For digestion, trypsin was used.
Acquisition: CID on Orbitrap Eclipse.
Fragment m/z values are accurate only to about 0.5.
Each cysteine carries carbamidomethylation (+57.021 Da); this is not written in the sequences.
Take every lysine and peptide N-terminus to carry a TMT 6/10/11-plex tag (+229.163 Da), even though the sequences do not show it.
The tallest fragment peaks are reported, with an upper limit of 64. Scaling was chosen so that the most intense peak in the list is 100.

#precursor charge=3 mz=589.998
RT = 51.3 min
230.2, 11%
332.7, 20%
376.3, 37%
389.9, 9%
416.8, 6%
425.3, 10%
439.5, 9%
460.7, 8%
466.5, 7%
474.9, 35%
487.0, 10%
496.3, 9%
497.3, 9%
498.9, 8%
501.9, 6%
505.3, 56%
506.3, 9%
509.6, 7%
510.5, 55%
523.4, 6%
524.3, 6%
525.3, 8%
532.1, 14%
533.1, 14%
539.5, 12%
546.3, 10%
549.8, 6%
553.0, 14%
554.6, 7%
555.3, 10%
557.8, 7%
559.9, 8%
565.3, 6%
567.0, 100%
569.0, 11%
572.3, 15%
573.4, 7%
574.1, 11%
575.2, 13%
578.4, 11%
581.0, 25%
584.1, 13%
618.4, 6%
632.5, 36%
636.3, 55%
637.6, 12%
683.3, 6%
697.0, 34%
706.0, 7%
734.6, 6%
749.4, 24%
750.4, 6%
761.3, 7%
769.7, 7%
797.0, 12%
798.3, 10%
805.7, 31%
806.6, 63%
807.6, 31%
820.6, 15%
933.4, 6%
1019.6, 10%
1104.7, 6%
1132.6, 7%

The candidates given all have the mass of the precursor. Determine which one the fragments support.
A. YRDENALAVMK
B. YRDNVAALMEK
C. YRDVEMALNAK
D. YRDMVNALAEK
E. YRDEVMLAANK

B

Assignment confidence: near certain
Fragment matches:
376.3: y1+
505.3: y2+
636.3: y3+
749.4: y4+
820.6: y5+
1104.7: y8+
553.0: y8++
332.7: b3++
389.9: b4++
439.5: b5++
474.9: b6++
1019.6: b7+
510.5: b7++
1132.6: b8+
567.0: b8++
632.5: b9++
697.0: b10++
618.4: y3-H2O+
557.8: b8-H2O++
584.1: precursor-H2O+++
506.3: y2+ iso1